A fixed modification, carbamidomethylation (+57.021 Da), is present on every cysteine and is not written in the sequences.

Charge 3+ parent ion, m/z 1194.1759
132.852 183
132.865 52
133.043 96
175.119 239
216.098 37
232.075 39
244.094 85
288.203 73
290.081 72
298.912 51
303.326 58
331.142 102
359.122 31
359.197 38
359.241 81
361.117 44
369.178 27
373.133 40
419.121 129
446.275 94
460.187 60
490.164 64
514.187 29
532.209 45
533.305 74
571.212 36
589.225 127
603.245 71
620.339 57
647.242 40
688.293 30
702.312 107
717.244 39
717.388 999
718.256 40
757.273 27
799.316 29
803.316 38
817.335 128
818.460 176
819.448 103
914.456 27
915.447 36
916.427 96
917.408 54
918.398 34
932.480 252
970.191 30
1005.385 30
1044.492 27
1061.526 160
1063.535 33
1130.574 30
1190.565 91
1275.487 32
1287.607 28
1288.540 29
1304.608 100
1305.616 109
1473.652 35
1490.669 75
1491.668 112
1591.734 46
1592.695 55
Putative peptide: VACEEIDVDDELNNEDETGENEENTPSSSAIR (99%)
Chemical formula: C141H222N40O67S | Bond coverage: 20 of 31 | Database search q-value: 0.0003 | Measured neutral mass: 3579.506 Da
Interpreted peaks:
imm. C(cam) 133.043
y1 175.119
int NT 216.098
int AC 232.075
int NE 244.094
y2 288.203
int CE 290.081
b3 331.142
int NED 359.122
y7 2+ 359.197
y3 359.241
int ACE 361.117
int ENE 373.133
int CEE 419.121
y4 446.275
b4 460.187
int ACEE 490.164
int CEEI 532.209
y5 533.305
b5-H2O 571.212
b5 589.225
y6 620.339
b6 702.312
y7 717.388
b7 817.335
y9-H2O 914.456
y9-NH3 915.447
y17 2+ 918.398
y9 932.480
y10-NH3 1044.492
y10 1061.526
y11 1190.565
b11 1275.487
y12 1304.608
y12 M+1 1305.616
y14-NH3 1473.652
y14 1490.669
y14 M+1 1491.668
y15 1591.734

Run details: Digestion was done with trypsin. Precursors were fragmented using HCD.